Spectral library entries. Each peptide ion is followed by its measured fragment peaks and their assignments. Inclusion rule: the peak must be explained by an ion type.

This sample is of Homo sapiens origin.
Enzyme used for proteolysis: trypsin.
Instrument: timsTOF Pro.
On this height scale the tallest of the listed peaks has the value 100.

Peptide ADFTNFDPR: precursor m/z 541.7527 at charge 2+
- 272.173(100) <y2>
- 749.356(61) <y6>
- 648.310(54) <y5>
- 896.420(27) <y7>
- 534.272(18) <y4>
- 417.179(11) <b4-H2O>
- 631.291(8) <y5-NH3>
- 478.195(7) <int. DFTN>
- 387.200(7) <y3>
- 377.147(5) <int. NFD>
- 334.143(5) <b3>
- 435.184(5) <b4>
- 363.166(5) <int. FTN>
- 994.415(4) <y8-NH3>
- 497.707(4) <y8-NH3++>
- 1011.463(4) <y8>
- 439.712(3) <y7-H2O++>
Certainty: confident

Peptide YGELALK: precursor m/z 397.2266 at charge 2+
- 630.381(100) <y6>
- 300.157(41) <int. GEL>
- 331.234(26) <y3>
- 371.194(22) <int. GELA>
- 573.358(19) <y5>
- 444.319(18) <y4>
- 555.350(10) <y5-H2O>
- 350.137(8) <b3>
- 314.171(7) <int. ELA>
- 282.146(6) <int. GEL-H2O>
- 463.219(5) <b4>
- 242.186(3) <y2-H2O>
- 260.197(2) <y2>
Certainty: confident

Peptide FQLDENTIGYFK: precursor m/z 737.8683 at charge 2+
- 1199.592(100) <y10>
- 514.269(70) <y4>
- 1086.510(63) <y9>
- 276.135(44) <b2>
- 728.397(30) <y6>
- 1181.577(30) <y10-H2O>
- 971.478(24) <y8>
- 655.320(23) <y11-H2O++>
- 842.446(22) <y7>
- 627.351(19) <y5>
- 729.357(18) <precursor-NH3++>
- 389.217(18) <b3>
- 294.182(14) <y2>
- 457.248(12) <y3>
- 460.168(10) <int. DENT>
- 664.332(10) <y11++>
- 487.220(8) <b4-NH3>
- 458.229(7) <int. ENTI>
- 216.098(7) <int. NT>
- 1327.642(6) <y11>
- 1310.608(6) <b11-H2O>
- 504.248(6) <b4>
- 259.109(5) <b2-NH3>
Certainty: confident

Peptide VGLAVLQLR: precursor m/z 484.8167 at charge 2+
- 699.451(100) <y6>
- 628.417(95) <y5>
- 869.554(86) <y8>
- 529.346(65) <y4>
- 416.266(19) <y3>
- 812.536(14) <y7>
- 399.236(10) <y3-NH3>
- 270.183(7) <b3>
- 288.200(6) <y2>
- 512.321(4) <y4-NH3>
- 398.257(4) <y7-NH3++>
- 341.216(4) <b4>
- 284.198(2) <int. LAV>
- 852.524(2) <y8-NH3>
- 271.175(1) <y2-NH3>
Certainty: confident

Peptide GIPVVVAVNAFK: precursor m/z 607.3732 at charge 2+
- 847.504(100) <y8>
- 748.434(78) <y7>
- 649.368(59) <y6>
- 946.574(39) <y9>
- 296.197(21) <int. PVV>
- 1043.624(15) <y10>
- 578.334(14) <y5>
- 479.259(12) <y4>
- 522.314(9) <y10++>
- 466.300(7) <b5>
- 294.183(7) <y2>
- 565.377(4) <b6>
- 561.305(4) <y5-NH3>
- 461.249(3) <y4-H2O>
- 462.236(2) <y4-NH3>
- 339.242(2) <a4>
- 636.407(2) <b7>
- 367.228(2) <b4>
- 409.280(2) <int. IPVV>
- 369.246(2) <int. VVVA>
- 285.156(2) <int. AVN>
- 929.542(2) <y9-NH3>
Certainty: confident